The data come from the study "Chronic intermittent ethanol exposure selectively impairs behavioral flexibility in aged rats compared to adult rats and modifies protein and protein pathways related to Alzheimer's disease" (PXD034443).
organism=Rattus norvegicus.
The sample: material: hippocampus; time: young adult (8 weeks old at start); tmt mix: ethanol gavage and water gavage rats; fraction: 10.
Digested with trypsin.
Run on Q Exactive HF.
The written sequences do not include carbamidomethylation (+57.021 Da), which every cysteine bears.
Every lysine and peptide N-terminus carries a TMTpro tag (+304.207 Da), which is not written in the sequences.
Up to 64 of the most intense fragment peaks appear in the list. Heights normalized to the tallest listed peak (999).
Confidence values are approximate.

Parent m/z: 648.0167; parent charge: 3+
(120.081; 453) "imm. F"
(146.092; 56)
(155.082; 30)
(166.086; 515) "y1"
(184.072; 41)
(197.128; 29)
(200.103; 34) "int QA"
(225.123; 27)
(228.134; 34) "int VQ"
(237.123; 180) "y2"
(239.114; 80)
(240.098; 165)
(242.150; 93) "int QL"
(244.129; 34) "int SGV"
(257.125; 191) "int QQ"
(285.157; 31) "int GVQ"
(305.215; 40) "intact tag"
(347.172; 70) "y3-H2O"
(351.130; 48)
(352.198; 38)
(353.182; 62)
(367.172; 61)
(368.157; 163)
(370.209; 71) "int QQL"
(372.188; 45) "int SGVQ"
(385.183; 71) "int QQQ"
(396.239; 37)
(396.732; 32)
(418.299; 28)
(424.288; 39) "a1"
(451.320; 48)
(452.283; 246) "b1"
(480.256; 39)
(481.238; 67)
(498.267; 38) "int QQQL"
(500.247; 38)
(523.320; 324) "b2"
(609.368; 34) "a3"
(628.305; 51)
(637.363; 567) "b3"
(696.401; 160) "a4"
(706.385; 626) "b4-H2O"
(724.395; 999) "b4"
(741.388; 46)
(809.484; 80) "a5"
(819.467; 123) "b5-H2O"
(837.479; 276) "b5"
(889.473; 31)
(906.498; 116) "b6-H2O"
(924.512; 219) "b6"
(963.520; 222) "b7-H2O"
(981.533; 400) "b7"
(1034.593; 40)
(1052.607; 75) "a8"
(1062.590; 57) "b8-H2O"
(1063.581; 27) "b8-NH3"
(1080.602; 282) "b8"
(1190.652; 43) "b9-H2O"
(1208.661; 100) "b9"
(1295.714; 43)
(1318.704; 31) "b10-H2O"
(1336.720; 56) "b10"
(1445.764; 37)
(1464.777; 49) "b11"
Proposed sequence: FANSLSGVQQQLQAF - 0.99
Mods: only the fixed ones; Mass error: +0.1 ppm; Matched intensity: 84%; Bond coverage: 13 of 14; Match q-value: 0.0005; Order not fixed by the main ion series: L12-Q13